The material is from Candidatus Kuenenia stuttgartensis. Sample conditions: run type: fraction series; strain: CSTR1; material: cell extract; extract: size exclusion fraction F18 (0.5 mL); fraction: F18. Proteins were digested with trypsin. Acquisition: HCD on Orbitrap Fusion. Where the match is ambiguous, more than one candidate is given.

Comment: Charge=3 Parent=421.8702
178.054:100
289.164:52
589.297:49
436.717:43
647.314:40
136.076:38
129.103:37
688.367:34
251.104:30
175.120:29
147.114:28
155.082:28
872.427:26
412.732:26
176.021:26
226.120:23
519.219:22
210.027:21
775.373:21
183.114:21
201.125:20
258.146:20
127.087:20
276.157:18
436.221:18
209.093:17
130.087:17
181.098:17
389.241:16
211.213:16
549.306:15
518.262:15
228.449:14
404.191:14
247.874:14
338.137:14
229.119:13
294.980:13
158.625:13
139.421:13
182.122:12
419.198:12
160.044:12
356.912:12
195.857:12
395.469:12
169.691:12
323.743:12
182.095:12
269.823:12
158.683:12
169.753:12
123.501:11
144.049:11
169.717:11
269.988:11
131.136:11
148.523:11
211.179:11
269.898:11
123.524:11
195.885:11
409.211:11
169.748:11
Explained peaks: immonium Y 136.076, y1 175.120, a2 201.125, b2 229.119, y2 289.164, y3 404.191, y7 2+ 436.717, y4 519.219, y5 647.314, y6 775.373, y7 872.427
Best hit: LDYPQKDDNR, 99%
Formula: C53H82N16O20 | Bonds covered: 8 of 9 | Source protein: Adenylylsulfate reductase alpha-subunit (apsA, Q1Q338) | Protein positions: 524-533 | Neutral mass: 1262.589 Da | Stretches of unproven order: L1-D2